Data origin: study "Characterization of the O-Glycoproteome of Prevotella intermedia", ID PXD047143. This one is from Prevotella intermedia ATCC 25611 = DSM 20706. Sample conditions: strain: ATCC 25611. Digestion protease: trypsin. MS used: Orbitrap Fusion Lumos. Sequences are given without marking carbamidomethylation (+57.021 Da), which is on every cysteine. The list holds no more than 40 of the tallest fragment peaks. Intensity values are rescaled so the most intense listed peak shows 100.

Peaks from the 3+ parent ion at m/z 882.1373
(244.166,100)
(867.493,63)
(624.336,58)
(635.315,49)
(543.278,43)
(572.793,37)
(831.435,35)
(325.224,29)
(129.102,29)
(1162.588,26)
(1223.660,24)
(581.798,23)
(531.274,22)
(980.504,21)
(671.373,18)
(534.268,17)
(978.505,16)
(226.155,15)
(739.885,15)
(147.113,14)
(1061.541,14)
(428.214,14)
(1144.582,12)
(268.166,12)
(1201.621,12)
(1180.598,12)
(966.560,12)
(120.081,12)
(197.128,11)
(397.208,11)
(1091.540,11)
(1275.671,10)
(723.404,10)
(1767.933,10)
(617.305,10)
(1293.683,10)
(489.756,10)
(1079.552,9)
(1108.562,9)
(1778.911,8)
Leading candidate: (+26)-LQEHTPVFTTIQGAEVPVKPSDPK (prob. 0.85)
Mods: an acetaldehyde adduct on the N-terminus | Matched intensity: 85% | Bonds covered: 17 of 23 | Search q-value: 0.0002 | From protein: Chain-length determining protein (CTM59_02890, A0A2M8TM95) | Position in protein: 296-319 | Species: Prevotella intermedia | Order taken from the database: L1-Q2, P6-V7, A14-E15, P17-V18, P20-D22
Ion assignments:
120.081: F immonium
129.102: y1-H2O
147.113: y1
197.128: PV internal
226.155: y2-H2O
244.166: y2
268.166: b2
325.224: PVK internal
397.208: b3
428.214: y4-H2O
489.756: b8^2
531.274: b9-H2O^2
534.268: b4
543.278: y5
581.798: b10-H2O^2
617.305: b5-H2O
624.336: PVKPSD internal
635.315: b5
671.373: y6
739.885: b13^2
831.435: b7
867.493: y8
966.560: y9
978.505: b8
1061.541: b9-H2O
1079.552: b9
1162.588: b10-H2O
1180.598: b10
1223.660: y12
1275.671: b11-H2O
1293.683: b11